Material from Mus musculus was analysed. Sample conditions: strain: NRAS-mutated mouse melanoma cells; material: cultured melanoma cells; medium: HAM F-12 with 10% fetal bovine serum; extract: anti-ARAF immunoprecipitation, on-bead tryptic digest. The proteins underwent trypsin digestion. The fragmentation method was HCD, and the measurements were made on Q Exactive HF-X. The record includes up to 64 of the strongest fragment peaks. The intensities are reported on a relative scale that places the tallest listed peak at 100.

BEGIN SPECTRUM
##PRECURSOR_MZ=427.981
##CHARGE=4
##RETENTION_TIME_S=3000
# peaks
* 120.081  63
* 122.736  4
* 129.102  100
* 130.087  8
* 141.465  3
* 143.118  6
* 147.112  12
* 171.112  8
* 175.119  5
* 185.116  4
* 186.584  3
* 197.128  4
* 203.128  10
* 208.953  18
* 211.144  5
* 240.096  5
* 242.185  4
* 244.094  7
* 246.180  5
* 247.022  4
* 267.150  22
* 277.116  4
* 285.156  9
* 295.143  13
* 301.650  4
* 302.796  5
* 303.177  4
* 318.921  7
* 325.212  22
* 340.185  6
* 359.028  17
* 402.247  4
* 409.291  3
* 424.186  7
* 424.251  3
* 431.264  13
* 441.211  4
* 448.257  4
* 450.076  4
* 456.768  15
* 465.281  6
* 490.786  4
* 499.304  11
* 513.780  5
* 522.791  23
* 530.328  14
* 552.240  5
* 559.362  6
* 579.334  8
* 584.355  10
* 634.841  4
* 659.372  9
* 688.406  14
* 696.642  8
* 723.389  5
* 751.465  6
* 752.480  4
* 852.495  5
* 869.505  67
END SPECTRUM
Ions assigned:
mz,ion
120.08,F immonium
129.10,y1-H2O
130.09,y1-NH3
147.11,y1
267.15,a2
295.14,b2
424.19,b3
431.26,y3
456.77,y7-NH3^2+
465.28,y7^2+
513.78,y8-H2O^2+
522.79,y8^2+
552.24,b4
559.36,y4
579.33,y9^2+
634.84,y10-NH3^2+
688.41,y5
Proposed peptide: FFEQLDQIEKQRK, probability 99%
Explained intensity: 49%; Neutral mass: 1707.895 Da; Residues whose order the peaks leave open: Q7-I8, Q11-R12